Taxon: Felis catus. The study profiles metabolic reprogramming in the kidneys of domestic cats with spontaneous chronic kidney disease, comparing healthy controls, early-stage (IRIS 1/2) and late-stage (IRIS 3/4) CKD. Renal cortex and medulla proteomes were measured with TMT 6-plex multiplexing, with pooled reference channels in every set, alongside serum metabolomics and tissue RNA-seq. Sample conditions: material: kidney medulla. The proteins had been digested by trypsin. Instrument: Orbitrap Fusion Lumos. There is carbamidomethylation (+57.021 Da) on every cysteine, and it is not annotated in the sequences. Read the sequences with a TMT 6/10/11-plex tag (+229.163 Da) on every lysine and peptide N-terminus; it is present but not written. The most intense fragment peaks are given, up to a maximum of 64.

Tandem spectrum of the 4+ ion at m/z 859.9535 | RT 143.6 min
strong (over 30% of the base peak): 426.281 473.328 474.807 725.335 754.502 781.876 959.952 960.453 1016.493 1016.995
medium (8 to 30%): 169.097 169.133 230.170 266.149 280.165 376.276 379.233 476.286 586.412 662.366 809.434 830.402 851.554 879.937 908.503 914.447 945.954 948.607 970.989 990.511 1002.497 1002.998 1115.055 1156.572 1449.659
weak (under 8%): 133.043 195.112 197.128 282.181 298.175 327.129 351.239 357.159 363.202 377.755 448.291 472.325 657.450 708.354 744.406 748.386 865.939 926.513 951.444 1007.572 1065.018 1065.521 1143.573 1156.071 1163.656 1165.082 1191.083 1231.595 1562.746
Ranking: {"CTEEGRWSVDLPVCLPVTCPPPAIPK": "almost certain, 99%"}
Mods: only the fixed ones | Elemental formula: C147[13C]8H248N36[15N]2O43S3 | Mass error: +2.6 ppm | Intensity explained: 79% | Backbone bonds with an ion: 15 of 25 | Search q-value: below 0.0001 | Protein match: Beta-2-glycoprotein 1 (APOH, A0ABI7X0V5) | Organism: Felis catus | Observed mass: 3435.785 Da | Residues the ladder does not order: C1-D10, V17-T18
Fragment ions: 133.043: Imm-C(cam), 169.097: internal-PA, 169.133: internal-PV-CO, 195.112: internal-PP, 197.128: internal-PV, 230.170: whole tag, 266.149: internal-PPA, 280.165: internal-PVT-H2O, 282.181: internal-PAI, 298.175: internal-PVT, 357.159: internal-PVC, 363.202: internal-PPPA, 376.276: y1, 377.755: y5^2, 379.233: internal-PPAI, 426.281: y6^2, 473.328: y2, 474.807: y7^2, 476.286: internal-PPPAI, 586.412: y3, 657.450: y4, 725.335: b10^2, 754.502: y5, 781.876: b11^2, 830.402: b12^2, 851.554: y6, 879.937: b13^2, 948.607: y7, 951.444: b14-NH3^2, 959.952: b14^2, 960.453: b14^2 isotope, 1016.493: b15^2, 1016.995: b15^2 isotope, 1065.018: b16^2, 1065.521: b16^2 isotope, 1156.071: b18-H2O^2, 1156.572: b18-NH3^2, 1165.082: b18^2, 1449.659: b10, 1562.746: b11
Probable co-eluting peptide: GM(+15.99)SLNLEPDNVGVVVFGNDK [z=3] - 662.366: y4, 748.386: b5, 809.434: y5, 908.503: y6, 990.511: b7, 1007.572: y7, 1163.656: y9